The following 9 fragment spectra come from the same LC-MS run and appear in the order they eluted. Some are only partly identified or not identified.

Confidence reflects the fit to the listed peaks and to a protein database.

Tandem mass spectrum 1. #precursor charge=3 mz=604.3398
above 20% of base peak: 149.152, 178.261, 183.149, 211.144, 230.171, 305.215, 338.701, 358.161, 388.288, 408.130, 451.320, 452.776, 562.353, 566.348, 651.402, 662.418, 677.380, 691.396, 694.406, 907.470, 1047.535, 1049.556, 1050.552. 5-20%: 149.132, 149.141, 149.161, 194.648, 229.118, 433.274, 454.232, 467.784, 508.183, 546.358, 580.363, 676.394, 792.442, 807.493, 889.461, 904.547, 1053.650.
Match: K(tmtpro)EETDPLQDK(tmtpro) (highly likely, 90%); alternatively (tmtpro)-KEETDPLQDK(tmtpro) (less likely, 5%)
The fragments leave the site open.
PTMs: a TMTpro tag on K1 and a TMTpro tag on K10
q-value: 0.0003
Identified fragments for the first candidate: 451.320 [y1], 566.348 [y2], 694.406 [y3], 807.493 [y4], 904.547 [y5], 452.776 [y5^2], 562.353 [b2], 691.396 [b3], 792.442 [b4], 907.470 [b5], 676.394 [y3-H2O], 677.380 [y3-NH3], 338.701 [y3-H2O^2], 889.461 [b5-H2O], 183.149 [PL-CO internal], 211.144 [PL internal], 454.232 [DPLQ internal], 305.215 [whole tag]

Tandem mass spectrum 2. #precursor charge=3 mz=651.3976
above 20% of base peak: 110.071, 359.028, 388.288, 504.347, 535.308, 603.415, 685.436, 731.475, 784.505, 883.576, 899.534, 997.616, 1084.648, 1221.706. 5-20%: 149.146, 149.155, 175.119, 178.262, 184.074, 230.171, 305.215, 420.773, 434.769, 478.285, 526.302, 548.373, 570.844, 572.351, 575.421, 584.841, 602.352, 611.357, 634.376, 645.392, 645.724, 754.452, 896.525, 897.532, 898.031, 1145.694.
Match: K(tmtpro)AVQHSNVVINLIGR (highly likely, 90%); alternatively (tmtpro)-KAVQHSNVVINLIGR (less likely, 5%)
The fragments leave the site open.
PTMs: a TMTpro tag on K1
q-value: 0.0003
Identified fragments for the first candidate: 175.119 [y1], 572.351 [y5], 685.436 [y6], 784.505 [y7], 883.576 [y8], 997.616 [y9], 1084.648 [y10], 1221.706 [y11], 611.357 [y11^2], 504.347 [b2], 603.415 [b3], 731.475 [b4], 434.769 [b5^2], 478.285 [b6^2], 535.308 [b7^2], 584.841 [b8^2], 634.376 [b9^2], 602.352 [y11-H2O^2], 526.302 [b7-H2O^2], 575.421 [a3], 645.392 [prec-H2O^3], 645.724 [prec-NH3^3], 110.071 [immonium H], 305.215 [whole tag]

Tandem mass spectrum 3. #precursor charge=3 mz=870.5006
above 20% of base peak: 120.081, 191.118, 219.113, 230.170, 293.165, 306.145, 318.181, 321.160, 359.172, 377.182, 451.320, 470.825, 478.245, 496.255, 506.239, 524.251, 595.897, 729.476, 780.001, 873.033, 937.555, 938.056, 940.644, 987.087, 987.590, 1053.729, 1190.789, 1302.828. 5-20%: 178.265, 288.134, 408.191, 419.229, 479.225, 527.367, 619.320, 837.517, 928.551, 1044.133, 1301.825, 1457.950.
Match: AFTGFIVEADTPGIHIGK(tmtpro)K(tmtpro) (almost certain, 99%)
PTMs: a TMTpro tag on K18 and a TMTpro tag on K19
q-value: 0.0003
Identified fragments: 451.320 [y1], 940.644 [y3], 470.825 [y3^2], 1053.729 [y4], 527.367 [y4^2], 1190.789 [y5], 595.897 [y5^2], 1457.950 [y8], 729.476 [y8^2], 780.001 [y9^2], 837.517 [y10^2], 873.033 [y11^2], 937.555 [y12^2], 987.087 [y13^2], 219.113 [b2], 377.182 [b4], 524.251 [b5], 928.551 [y12-H2O^2], 359.172 [b4-H2O], 506.239 [b5-H2O], 619.320 [b6-H2O], 191.118 [a2], 496.255 [a5], 288.134 [FTG-H2O internal], 306.145 [FTG internal], 318.181 [GFI internal], 419.229 [TGFI internal], 120.081 [immonium F], 938.056 [y12^2 isotope], 987.590 [y13^2 isotope]

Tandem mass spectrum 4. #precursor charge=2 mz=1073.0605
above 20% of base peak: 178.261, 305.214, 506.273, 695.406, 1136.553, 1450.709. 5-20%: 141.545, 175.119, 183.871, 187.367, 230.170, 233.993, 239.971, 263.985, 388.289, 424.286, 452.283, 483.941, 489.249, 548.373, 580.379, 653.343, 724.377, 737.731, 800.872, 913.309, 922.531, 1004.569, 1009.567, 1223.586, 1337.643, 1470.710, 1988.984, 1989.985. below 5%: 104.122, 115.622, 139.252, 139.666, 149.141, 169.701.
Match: K(tmtpro)FDLNSPWEAFPAYR (more likely than not, 75%); alternatively (tmtpro)-KFDLNSPWEAFPAYR (less likely, 25%)
The fragments leave the site open.
Identified fragments for the first candidate: 175.119 [y1], 506.273 [y4], 653.343 [y5], 724.377 [y6], 1136.553 [y9], 1223.586 [y10], 1337.643 [y11], 1450.709 [y12], 580.379 [b2], 695.406 [b3], 922.531 [b5], 1009.567 [b6], 489.249 [y4-NH3], 305.214 [whole tag]

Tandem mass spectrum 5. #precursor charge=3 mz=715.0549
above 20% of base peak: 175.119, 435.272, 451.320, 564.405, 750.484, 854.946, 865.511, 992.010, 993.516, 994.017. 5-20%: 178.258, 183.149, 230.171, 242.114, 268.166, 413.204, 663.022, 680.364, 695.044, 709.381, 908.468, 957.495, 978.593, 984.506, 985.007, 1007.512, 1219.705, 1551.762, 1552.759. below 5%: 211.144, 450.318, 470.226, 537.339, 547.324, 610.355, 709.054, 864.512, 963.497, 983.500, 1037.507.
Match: (tmtpro)-AK(tmtpro)FEELNMDLFR, carrying a sodium ion in place of a proton (+21.982 Da) at an undetermined site (about even, 40%)
Identified fragments: 175.119 [y1], 435.272 [y3], 908.468 [y7], 1037.507 [y8], 854.946 [b9^2], 709.054 [prec-H2O^3], 709.381 [prec-NH3^3]

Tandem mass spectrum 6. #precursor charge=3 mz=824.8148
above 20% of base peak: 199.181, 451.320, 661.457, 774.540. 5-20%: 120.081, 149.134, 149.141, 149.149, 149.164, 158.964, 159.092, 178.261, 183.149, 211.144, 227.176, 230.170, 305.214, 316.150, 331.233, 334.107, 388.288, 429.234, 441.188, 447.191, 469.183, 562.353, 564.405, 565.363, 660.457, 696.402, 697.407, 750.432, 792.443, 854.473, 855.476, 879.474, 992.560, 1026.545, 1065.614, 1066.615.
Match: ILSDMFSTEK(tmtpro)EILPLK(tmtpro) (highly likely, 90%)
PTMs: a TMTpro tag on K10 and a TMTpro tag on K16
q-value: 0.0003
Identified fragments: 451.320 [y1], 564.405 [y2], 661.457 [y3], 331.233 [y3^2], 774.540 [y4], 227.176 [b2], 429.234 [b4], 199.181 [a2], 183.149 [LP-CO internal], 211.144 [LP internal], 316.150 [LSD internal], 334.107 [SDM internal], 447.191 [LSDM internal], 562.353 [EK(tmtpro) internal], 750.432 [STEK(tmtpro) internal], 792.443 [TEK(tmtpro)E internal], 120.081 [immonium F], 305.214 [whole tag]

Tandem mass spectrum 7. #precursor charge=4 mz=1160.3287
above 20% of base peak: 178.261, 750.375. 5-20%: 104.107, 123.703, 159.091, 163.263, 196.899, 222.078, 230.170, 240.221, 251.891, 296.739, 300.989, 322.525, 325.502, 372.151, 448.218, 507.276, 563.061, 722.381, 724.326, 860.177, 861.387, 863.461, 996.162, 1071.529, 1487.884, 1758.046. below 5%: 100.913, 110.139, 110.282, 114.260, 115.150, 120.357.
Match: (tmtpro)-SDGWLWC(cam)GTTTDYDK(tmtpro)DK(tmtpro)LFGFC(cam)PLHFEGSER as its M+1 isotope (about even, 60%)
Identified fragments: 448.218 [y4], 724.326 [y6], 861.387 [y7], 1071.529 [y9], 507.276 [b2], 750.375 [b4], 863.461 [b5], 722.381 [a4], 159.091 [immonium W]

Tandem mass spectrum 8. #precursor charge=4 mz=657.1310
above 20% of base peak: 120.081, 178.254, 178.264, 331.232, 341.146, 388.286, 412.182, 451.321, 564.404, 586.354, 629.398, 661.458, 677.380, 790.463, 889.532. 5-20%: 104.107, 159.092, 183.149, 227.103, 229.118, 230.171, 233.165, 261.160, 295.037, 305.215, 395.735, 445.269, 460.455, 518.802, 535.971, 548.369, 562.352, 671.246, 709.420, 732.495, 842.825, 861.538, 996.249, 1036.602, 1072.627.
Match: K(tmtpro)EDLVFIFWAPENAPLK(tmtpro) (highly likely, 90%); alternatively (tmtpro)-KEDLVFIFWAPENAPLK(tmtpro) (less likely, 5%)
The fragments leave the site open.
PTMs: a TMTpro tag on K1 and a TMTpro tag on K17
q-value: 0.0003
Identified fragments for the first candidate: 451.321 [y1], 564.404 [y2], 661.458 [y3], 331.232 [y3^2], 732.495 [y4], 1072.627 [y7], 562.352 [b2], 677.380 [b3], 790.463 [b4], 395.735 [b4^2], 889.532 [b5], 445.269 [b5^2], 1036.602 [b6], 518.802 [b6^2], 861.538 [a5], 227.103 [PE internal], 229.118 [DL internal], 233.165 [FI-CO internal], 261.160 [FI internal], 341.146 [PEN internal], 412.182 [APEN internal], 120.081 [immonium F], 159.092 [immonium W], 305.215 [whole tag]

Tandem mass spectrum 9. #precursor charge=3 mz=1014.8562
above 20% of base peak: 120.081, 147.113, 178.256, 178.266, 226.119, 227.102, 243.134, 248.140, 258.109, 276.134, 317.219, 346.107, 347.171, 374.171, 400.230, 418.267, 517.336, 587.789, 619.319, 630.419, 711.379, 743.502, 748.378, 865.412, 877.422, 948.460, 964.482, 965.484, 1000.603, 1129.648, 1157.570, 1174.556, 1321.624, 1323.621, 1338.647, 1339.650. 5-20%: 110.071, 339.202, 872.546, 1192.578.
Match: (tmtpro)-MYSYVTE(me)ELPQLINANFPVDPQR (less likely, 25%)
Identified fragments: 400.230 [y3], 711.379 [y6], 1157.570 [y10], 1192.578 [b7], 1321.624 [b8], 339.202 [LPQ internal], 120.081 [immonium F]

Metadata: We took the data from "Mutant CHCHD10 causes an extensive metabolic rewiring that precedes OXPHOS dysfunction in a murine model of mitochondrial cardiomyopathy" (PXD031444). Sample species: Mus musculus. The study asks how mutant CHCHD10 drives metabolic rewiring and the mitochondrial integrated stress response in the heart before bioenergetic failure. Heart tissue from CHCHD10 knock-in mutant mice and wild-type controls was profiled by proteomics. Sample details: material: heart. Enzyme used for proteolysis: trypsin. Recorded with HCD fragmentation (instrument: Orbitrap Fusion Lumos).